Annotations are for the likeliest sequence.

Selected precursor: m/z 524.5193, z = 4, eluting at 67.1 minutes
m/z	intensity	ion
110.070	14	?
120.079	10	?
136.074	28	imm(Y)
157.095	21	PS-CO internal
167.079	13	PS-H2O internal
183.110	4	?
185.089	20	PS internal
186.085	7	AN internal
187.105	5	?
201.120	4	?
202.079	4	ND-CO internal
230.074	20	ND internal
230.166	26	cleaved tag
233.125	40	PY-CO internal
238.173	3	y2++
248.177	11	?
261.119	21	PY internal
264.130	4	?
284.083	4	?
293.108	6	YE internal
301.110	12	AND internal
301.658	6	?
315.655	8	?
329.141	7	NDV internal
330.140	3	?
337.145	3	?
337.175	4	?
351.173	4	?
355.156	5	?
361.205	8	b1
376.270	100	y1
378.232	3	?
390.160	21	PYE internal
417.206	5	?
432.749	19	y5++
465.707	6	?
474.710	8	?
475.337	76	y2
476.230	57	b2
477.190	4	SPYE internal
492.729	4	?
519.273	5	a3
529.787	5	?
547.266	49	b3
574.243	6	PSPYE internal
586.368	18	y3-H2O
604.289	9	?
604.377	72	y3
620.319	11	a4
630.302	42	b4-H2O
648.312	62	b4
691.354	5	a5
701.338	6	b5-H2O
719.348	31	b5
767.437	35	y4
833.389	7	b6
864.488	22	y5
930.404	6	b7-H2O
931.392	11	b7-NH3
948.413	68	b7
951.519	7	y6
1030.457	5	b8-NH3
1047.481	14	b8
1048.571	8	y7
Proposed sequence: (+229.16)-MDATANDVPSPYEVK(+229.16)
Estimated probability: 0.99
Precursor mass error: -10.9 ppm
Cleavages seen: 14 of 14
From protein: Protein disulfide-isomerase A3 (Pdia3, P27773)
Protein positions: 434-448
Observed mass: 2094.048 Da
Order not shown by the fragments: none

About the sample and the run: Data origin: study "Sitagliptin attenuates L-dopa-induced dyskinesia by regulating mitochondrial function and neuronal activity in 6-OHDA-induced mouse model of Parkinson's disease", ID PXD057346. The sample was sourced from Mus musculus. Digestion of the proteins employed trypsin. Fragmentation: HCD; instrument: Orbitrap Exploris 240.